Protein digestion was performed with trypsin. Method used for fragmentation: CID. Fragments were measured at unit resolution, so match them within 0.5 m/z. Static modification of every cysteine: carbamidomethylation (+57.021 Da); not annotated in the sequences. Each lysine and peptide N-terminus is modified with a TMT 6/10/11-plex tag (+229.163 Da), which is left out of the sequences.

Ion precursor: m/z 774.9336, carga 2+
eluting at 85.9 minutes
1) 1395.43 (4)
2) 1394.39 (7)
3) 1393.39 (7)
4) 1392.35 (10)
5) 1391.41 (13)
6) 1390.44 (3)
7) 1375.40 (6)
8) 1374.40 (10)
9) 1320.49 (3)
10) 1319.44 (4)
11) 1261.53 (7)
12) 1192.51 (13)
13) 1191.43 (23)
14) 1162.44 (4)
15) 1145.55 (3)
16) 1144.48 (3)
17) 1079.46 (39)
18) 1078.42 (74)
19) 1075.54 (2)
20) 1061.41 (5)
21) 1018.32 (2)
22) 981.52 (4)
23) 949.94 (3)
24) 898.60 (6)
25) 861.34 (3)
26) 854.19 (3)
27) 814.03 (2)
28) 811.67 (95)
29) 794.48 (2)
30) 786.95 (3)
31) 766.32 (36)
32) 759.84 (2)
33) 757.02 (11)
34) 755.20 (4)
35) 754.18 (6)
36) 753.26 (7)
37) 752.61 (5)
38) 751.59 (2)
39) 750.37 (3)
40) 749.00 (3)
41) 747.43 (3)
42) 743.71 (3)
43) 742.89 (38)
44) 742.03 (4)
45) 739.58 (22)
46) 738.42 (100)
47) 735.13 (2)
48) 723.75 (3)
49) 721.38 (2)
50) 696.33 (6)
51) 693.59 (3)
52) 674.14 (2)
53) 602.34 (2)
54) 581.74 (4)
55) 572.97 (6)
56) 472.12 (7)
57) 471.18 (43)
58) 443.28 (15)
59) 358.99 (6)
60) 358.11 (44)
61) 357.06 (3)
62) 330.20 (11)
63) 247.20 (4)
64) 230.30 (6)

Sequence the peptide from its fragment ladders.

In neutral form, the 2+ precursor at m/z 774.9336 has a mass of 1547.853 Da.

y ions, from the C-terminus, starting at water plus a proton (19.018):
y ion 738.42: +719.40 = an unassigned stretch
y ion 981.52: +243.10 = a gap, perhaps D + Q, or E + N, or G + W, or R + S
y ion 1078.42: +96.90 = P
y ion 1191.43: +113.01 = L/I
Difference between MH+ and the last y ion: 357.43 = Q with the terminal +229.16

From a start of one proton (1.007), the b ions read from the N-terminal end:
b1 358.11: +357.10 = Q with the terminal +229.16
b2 471.18: +113.07 = L/I
b4 696.33: +225.15 = a gap, perhaps P + Q
b ion 1162.44: +466.11 = an unassigned stretch
b ion 1261.53: +99.09 = V
b ion 1374.40: +112.87 = L/I
Gap from the last b ion to MH+ - H2O: 156.45 = R

Between the cleavages of b 696.33 and y 981.52, by the precursor mass: 127.98 = Q
Between the cleavages of b 696.33 and y 738.42, by the precursor mass: 115.12 = D
Between the cleavages of b 1162.44 and y 738.42, by the precursor mass: 350.99 = an unassigned stretch

From these steps alone: QLPQD<gap 350.99>VLR. Any L could be I.

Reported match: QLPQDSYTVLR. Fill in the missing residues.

Gap 350.99 -> SYT (351.143)
Peptide mass: 1547.851 Da (calculated).

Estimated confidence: confident, 99%
Assignments: a1 at 330.20, b1 at 358.11, b1 isotope at 358.99, a2 at 443.28, b2 at 471.18, b2 isotope at 472.12, b4 at 696.33, y6-NH3 at 721.38, y6 at 738.42, y6 isotope at 739.58, y8 at 981.52, y9 at 1078.42, y9 isotope at 1079.46, b8-H2O at 1144.48, b8 at 1162.44, y10 at 1191.43, y10 isotope at 1192.51, b9 at 1261.53, b10 at 1374.40, b10 isotope at 1375.40